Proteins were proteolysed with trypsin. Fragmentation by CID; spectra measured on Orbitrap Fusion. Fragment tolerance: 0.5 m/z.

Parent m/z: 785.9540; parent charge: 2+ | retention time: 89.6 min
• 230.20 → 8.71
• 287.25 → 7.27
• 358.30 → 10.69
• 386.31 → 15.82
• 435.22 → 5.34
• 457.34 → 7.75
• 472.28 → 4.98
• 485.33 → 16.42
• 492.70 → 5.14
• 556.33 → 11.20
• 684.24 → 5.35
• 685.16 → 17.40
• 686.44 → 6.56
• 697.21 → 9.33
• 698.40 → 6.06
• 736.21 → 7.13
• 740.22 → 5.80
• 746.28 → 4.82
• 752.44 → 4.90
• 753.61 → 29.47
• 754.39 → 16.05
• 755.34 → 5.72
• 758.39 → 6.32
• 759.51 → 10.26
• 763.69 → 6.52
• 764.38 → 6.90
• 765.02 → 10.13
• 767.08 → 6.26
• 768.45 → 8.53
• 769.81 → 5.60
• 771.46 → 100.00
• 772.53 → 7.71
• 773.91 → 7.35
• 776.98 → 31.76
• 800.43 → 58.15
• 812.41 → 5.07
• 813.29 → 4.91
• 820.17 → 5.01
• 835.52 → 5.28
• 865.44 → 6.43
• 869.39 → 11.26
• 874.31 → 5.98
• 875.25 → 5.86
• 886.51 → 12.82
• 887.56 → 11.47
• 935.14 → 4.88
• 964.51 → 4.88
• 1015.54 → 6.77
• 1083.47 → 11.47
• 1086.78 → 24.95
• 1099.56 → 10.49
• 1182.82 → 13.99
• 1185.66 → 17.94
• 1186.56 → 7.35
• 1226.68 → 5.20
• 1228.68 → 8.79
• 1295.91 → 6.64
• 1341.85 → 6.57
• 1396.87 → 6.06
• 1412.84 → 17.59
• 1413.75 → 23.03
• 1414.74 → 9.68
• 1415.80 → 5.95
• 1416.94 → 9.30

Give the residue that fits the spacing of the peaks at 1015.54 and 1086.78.
The peaks are 71.24 apart, matching alanine (A) with residue mass 71.04.

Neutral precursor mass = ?
1569.893 Da, found by subtracting 1.00728 from the m/z and multiplying the difference by 2.

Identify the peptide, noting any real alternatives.
1. [TMT6plex]-GVVAEDSPVVITR (0.99)

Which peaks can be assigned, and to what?
771.46 -> y7, 886.51 -> y8, 1015.54 -> y9, 1086.78 -> y10, 1185.66 -> y11, 287.25 -> b1, 386.31 -> b2, 485.33 -> b3, 556.33 -> b4, 800.43 -> b6, 1083.47 -> b9, 1396.87 -> b12, 358.30 -> a2, 457.34 -> a3, 869.39 -> b7-H2O or y8-NH3, 776.98 -> prec-H2O++, 1186.56 -> y11 13C

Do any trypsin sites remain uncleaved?
It has none.

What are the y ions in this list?
y7, y8, y9, y10 and y11.

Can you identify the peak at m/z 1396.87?
The peak at m/z 1396.87 comes from b12, that is, the first 12 residues (GVVAEDSPVVIT), charge 1+.